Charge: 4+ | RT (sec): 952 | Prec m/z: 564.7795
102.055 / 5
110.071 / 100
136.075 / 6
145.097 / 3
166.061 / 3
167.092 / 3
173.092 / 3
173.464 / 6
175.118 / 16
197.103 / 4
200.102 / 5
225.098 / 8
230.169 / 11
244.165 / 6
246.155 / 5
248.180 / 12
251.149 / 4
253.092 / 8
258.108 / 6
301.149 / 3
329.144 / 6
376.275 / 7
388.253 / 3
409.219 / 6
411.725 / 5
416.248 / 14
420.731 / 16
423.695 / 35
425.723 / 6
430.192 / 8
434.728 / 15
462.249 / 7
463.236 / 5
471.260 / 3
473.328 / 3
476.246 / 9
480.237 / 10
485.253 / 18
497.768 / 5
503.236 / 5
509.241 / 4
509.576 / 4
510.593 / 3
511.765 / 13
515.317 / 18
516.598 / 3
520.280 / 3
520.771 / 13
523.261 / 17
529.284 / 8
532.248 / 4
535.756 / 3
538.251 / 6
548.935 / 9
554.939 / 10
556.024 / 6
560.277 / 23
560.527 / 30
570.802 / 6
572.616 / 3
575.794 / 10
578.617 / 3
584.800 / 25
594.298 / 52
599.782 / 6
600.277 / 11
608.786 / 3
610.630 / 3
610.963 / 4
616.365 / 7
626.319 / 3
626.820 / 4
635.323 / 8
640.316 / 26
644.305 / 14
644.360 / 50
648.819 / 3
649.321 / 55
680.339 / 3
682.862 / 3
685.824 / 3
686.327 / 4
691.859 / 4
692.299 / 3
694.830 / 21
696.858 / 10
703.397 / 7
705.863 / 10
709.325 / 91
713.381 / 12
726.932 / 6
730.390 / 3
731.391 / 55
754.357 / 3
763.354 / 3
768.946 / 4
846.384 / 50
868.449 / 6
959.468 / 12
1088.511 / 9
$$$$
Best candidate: [+229.1629]-WVESHTAQEIHDANYAR (prob. 99%)
Modifications: a TMT 6/10/11-plex tag on the N-terminus
Theoretical neutral mass: 2255.0922 Da
Error: -1.5 ppm
Matched intensity: 85%
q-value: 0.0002
Taxon: Chaetomium thermophilum
Observed mass: 2255.089 Da
Residues the ladder does not order: none
Matched peaks:
175.118	y1+
246.155	y2+
409.219	y3+
523.261	y4+
594.298	y5+
709.325	y6+
846.384	y7+
423.695	y7++
959.468	y8+
480.237	y8++
1088.511	y9+
608.786	y10++
644.305	y11++
694.830	y12++
763.354	y13++
509.241	y13+++
538.251	y14+++
416.248	b1+
515.317	b2+
644.360	b3+
731.391	b4+
868.449	b5+
434.728	b5++
485.253	b6++
520.771	b7++
584.800	b8++
649.321	b9++
705.863	b10++
516.598	b11+++
554.939	b12+++
578.617	b13+++
692.299	y6-NH3+
535.756	y9-H2O++
599.782	y10-H2O++
600.277	y10-NH3++
685.824	y12-H2O++
754.357	y13-H2O++
713.381	b4-H2O+
425.723	b5-H2O++
476.246	b6-H2O++
511.765	b7-H2O++
575.794	b8-H2O++
640.316	b9-H2O++
696.858	b10-H2O++
388.253	a1+
616.365	a3+
703.397	a4+
560.277	precursor-H2O++++
560.527	precursor-NH3++++
145.097	int(TA-CO)
173.092	int(TA)
197.103	int(SH-CO)
200.102	int(AQ)
225.098	int(SH)
251.149	int(IH)
253.092	int(HD)
258.108	int(QE)
301.149	int(TAQ)
329.144	int(AQE)
430.192	int(TAQE)
102.055	Imm-E
110.071	Imm-H
136.075	Imm-Y
230.169	tag ion
509.576	y13+++ 13C
686.327	y12-H2O++ 13C

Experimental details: Species sampled: Thermochaetoides thermophila. Recorded for this sample: strain: CGMCC 3.17990; material: mycelium; medium: CCM medium; time: 3 days growth; temperature: 30, 50 and 55 °C mixed in one TMT set; fraction: 9. Protease: trypsin. The spectra come from Q Exactive Plus, and fragmentation was by HCD.